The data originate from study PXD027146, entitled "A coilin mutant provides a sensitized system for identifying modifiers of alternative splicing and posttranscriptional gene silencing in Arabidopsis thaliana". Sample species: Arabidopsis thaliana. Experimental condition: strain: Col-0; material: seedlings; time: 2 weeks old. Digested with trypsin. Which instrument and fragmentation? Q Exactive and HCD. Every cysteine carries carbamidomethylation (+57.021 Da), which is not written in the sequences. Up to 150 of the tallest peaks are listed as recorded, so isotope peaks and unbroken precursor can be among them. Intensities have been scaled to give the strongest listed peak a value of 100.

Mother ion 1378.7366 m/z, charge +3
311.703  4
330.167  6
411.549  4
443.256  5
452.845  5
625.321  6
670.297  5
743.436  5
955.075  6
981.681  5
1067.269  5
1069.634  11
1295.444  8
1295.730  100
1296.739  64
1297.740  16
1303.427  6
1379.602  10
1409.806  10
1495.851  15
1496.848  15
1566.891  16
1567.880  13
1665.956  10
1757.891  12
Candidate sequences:
* LSELLGIEVTKADDCIGPEVESLVASLPEGGVLLLENVR (prob. 60%)
Precursor neutral mass: 4133.188 Da
Peak assignments: y6 743.44, y10 1069.63, y12 +PE 1295.73, y14 +SL 1495.85, y15 +A 1566.89, y16 +V 1665.96, b3 +LSE 330.17, b4 +L 443.26, b16 1757.89, y12+i 1296.74, y12+2i 1297.74, y14+i 1496.85